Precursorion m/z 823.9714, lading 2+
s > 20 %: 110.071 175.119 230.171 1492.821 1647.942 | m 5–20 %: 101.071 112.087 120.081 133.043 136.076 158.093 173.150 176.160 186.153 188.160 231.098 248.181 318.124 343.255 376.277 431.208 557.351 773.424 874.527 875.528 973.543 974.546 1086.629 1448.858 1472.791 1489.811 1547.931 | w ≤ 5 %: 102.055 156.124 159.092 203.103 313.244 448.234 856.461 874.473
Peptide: [TMT6plex]-VK[Succinyl]TDTVLILC[Carbamidomethyl]R, probable, 90%
Mass error: +0.4 ppm; Backbone bonds with an ion: 7 of 10; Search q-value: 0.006; From protein: Calcyclin-binding protein (CACYBP, Q9HB71); Protein positions: 145-155; Organism: Homo sapiens; Measured neutral mass: 1645.928 Da; Residues the ladder does not order: V1-K2, T3-D4, L9-C10
Ions assigned:
m/z 112.087: imm R-17
m/z 133.043: imm C(cam)
m/z 158.093: y1-17
m/z 175.119: y1
m/z 230.171: intact tag
m/z 318.124: y2-17
m/z 431.208: y3-17
m/z 448.234: y3
m/z 557.351: b2
m/z 773.424: b4
m/z 856.461: b5-18
m/z 874.473: b5
m/z 874.527: y7
m/z 973.543: b6
m/z 1086.629: b7

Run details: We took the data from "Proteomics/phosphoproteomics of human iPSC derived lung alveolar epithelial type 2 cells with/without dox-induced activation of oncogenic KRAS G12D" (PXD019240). Taxonomy: Homo sapiens. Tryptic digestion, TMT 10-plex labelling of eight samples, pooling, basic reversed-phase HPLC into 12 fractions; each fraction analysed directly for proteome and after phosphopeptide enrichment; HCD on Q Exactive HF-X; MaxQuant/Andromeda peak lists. Conditions of this sample: strain: iPSC line with NKX2-1 GFP and SFTPC tdTomato reporters; material: iPSC-derived alveolar epithelial type 2 cells; genotype: doxycycline-inducible KRAS G12D in AAVS1; extract: whole proteome; tmt mix: doxycycline vs vehicle. Proteolysis was carried out with trypsin. Instrument | Q Exactive HF-X. Peaks come from MaxQuant's processed lists, in which most multiply charged fragments are given as 1+.